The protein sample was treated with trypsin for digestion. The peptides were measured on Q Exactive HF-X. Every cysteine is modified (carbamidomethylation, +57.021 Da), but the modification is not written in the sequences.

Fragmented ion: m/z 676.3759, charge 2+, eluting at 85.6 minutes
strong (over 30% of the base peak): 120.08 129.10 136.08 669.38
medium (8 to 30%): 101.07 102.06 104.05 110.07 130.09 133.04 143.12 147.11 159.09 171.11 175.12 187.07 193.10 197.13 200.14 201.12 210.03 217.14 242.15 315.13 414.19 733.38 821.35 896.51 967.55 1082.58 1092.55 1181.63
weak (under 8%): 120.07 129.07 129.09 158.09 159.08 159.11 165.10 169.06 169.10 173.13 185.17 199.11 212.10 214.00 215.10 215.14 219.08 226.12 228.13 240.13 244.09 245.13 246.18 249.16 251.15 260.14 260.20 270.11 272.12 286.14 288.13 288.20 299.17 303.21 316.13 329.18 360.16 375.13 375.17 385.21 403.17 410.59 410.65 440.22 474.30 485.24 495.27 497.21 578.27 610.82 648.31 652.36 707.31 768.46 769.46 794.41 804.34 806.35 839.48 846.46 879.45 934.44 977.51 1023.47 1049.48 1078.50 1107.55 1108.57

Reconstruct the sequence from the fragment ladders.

The precursor, m/z 676.3759 with charge state 2+, has neutral mass 1350.737 Da.

y ions, from the C-terminus, starting at water plus a proton (19.018):
y1 175.12: +156.10 = R
y2 288.20: +113.08 = L/I
y 669.38: +381.18 = an unassigned stretch
y 768.46: +99.08 = V
y 839.48: +71.02 = A
y 896.51: +57.03 = G
y 967.55: +71.04 = A
y 1082.58: +115.03 = D
The last y ion falls 269.16 short of MH+, which corresponds to an unassigned stretch

The b series is read from the N-terminus and starts from a proton (1.007):
b2 171.11: +170.10 = a gap, perhaps A + V, or G + L/I
b4 385.21: +214.10 = a gap, perhaps D + V

Given the precursor mass, the b ion at 171.11 and the y ion at 1082.58 break bonds that are 99.06 apart: V

Result: <gap 170.10>VDAGAV<gap 381.18>LR, incomplete where a mass is shown. Each L may be isoleucine.

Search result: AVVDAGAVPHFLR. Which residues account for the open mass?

AV weighs 170.106, for the gap of 170.10.
PHF weighs 381.180, for the gap of 381.18.
The peptide's calculated mass is 1350.741 Da.

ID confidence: firm, 99%
Fragment annotation: 120.08 -> F immonium; 669.38 -> y5; 171.11 -> b2; 143.12 -> a2; 110.07 -> H immonium; 175.12 -> y1; 896.51 -> y8; 1082.58 -> y10; 967.55 -> y9; 1181.63 -> y11; 315.13 -> int. DAGA; 839.48 -> y7; 652.36 -> y5-NH3; 768.46 -> y6; 228.13 -> int. GAV; 288.20 -> y2; 385.21 -> b4; 244.09 -> int. DAG; 299.17 -> int. AGAV; 286.14 -> int. VDA; 158.09 -> y1-NH3; 495.27 -> int. PHFL